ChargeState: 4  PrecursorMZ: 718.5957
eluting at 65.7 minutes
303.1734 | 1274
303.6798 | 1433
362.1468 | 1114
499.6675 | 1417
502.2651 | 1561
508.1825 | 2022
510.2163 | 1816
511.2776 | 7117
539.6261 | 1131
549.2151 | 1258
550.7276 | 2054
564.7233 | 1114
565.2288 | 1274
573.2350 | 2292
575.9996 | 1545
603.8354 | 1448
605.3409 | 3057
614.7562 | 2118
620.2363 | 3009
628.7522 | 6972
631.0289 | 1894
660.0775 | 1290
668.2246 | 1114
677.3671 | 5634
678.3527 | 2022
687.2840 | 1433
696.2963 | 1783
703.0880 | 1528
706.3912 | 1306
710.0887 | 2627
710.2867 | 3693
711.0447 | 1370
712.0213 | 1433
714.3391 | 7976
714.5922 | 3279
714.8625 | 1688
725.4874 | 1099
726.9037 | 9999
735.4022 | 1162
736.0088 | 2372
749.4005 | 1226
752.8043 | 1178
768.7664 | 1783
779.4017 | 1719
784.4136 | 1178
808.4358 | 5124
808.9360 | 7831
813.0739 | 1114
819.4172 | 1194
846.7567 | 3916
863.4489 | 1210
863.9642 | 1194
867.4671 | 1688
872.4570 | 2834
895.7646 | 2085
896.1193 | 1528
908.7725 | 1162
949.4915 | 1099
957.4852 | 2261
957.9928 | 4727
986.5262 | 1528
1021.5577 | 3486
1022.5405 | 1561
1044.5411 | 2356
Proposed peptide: WM[Oxidation]GADHADDLQYVFGKPFATPLGYR
Conf.: 0.98
Modifications: oxidation on M2
Calculated mass: 2870.3486 Da
Intensity explained: 58%
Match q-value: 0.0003
Protein's organism: Bos taurus
Neutral mass: 2870.354 Da
Stretches of unproven order: G3-D8, G15-K16, P17-A19, P21-R25
Peaks accounted for:
303.1734 | 1274 y5++
303.6798 | 1433 unassigned
362.1468 | 1114 unassigned
499.6675 | 1417 unassigned
502.2651 | 1561 y9-H2O++
508.1825 | 2022 b9++
510.2163 | 1816 unassigned
511.2776 | 7117 y9++
539.6261 | 1131 unassigned
549.2151 | 1258 unassigned
550.7276 | 2054 unassigned
564.7233 | 1114 b10++
565.2288 | 1274 b10++ 13C
573.2350 | 2292 unassigned
575.9996 | 1545 unassigned
603.8354 | 1448 y11++
605.3409 | 3057 y5+
614.7562 | 2118 unassigned
620.2363 | 3009 b11-NH3++
628.7522 | 6972 b11++
631.0289 | 1894 unassigned
660.0775 | 1290 unassigned
668.2246 | 1114 unassigned
677.3671 | 5634 y12++
678.3527 | 2022 unassigned
687.2840 | 1433 unassigned
696.2963 | 1783 unassigned
703.0880 | 1528 unassigned
706.3912 | 1306 y6+
710.0887 | 2627 unassigned
710.2867 | 3693 b12++
711.0447 | 1370 unassigned
712.0213 | 1433 unassigned
714.3391 | 7976 prec-NH3++++
714.5922 | 3279 prec-NH3++++ 13C
714.8625 | 1688 unassigned
725.4874 | 1099 unassigned
726.9037 | 9999 y13++
735.4022 | 1162 unassigned
736.0088 | 2372 unassigned
749.4005 | 1226 unassigned
752.8043 | 1178 unassigned
768.7664 | 1783 unassigned
779.4017 | 1719 unassigned
784.4136 | 1178 unassigned
808.4358 | 5124 y14++
808.9360 | 7831 y14++ 13C
813.0739 | 1114 unassigned
819.4172 | 1194 unassigned
846.7567 | 3916 y23+++
863.4489 | 1210 y15-H2O++
863.9642 | 1194 y15-NH3++
867.4671 | 1688 unassigned
872.4570 | 2834 y15++
895.7646 | 2085 y24+++
896.1193 | 1528 unassigned
908.7725 | 1162 unassigned
949.4915 | 1099 unassigned
957.4852 | 2261 unassigned
957.9928 | 4727 unassigned
986.5262 | 1528 y17++
1021.5577 | 3486 y9+
1022.5405 | 1561 unassigned
1044.5411 | 2356 unassigned

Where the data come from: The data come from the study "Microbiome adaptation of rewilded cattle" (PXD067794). Source species: Bos taurus. Sample details: material: feces; setting: rewilded free-ranging herd, forest and coastal foraging; extract: microbial cell protein, in-gel tryptic digest. Protease for the digest: trypsin. Acquired on timsTOF Pro.